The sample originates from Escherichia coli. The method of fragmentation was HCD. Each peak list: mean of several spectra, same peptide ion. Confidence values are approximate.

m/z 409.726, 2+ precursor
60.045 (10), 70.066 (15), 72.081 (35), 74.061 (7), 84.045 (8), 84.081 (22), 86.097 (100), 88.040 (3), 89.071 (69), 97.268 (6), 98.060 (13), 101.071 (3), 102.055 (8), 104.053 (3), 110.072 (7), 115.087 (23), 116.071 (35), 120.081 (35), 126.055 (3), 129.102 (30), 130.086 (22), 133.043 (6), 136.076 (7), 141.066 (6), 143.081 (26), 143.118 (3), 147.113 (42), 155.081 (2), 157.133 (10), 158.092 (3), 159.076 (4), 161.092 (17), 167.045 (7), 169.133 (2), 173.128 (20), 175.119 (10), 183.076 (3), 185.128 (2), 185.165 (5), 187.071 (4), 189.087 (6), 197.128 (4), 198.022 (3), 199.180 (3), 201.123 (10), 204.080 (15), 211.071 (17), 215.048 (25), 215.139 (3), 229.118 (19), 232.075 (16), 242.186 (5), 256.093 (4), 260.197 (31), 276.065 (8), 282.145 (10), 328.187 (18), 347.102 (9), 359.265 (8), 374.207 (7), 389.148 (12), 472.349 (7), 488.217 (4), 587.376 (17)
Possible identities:
- AC(+57.02)DLVLK (confident)
Modified residues: carbamidomethylation on C2
Molecular formula: C35H63N9O11S
Calculated mass: 817.4368 Da
Order taken from the database: none
Annotation:
- immonium L/I, 86.10
- y1, 147.11
- immonium V, 72.08
- y2, 260.20
- y1-H2O, 129.10
- y1-NH3, 130.09
- immonium K-NH3, 84.08
- internal DLV, 328.19
- y5, 587.38
- b2, 232.08
- a2, 204.08
- internal C(+57.02)DL, 389.15
- b3, 347.10
- y3, 359.27
- y4, 472.35
- y6++, 374.21
- immonium C(cam), 133.04
- y2-H2O, 242.19
- internal C(+57.02)DLV, 488.22
- immonium D, 88.04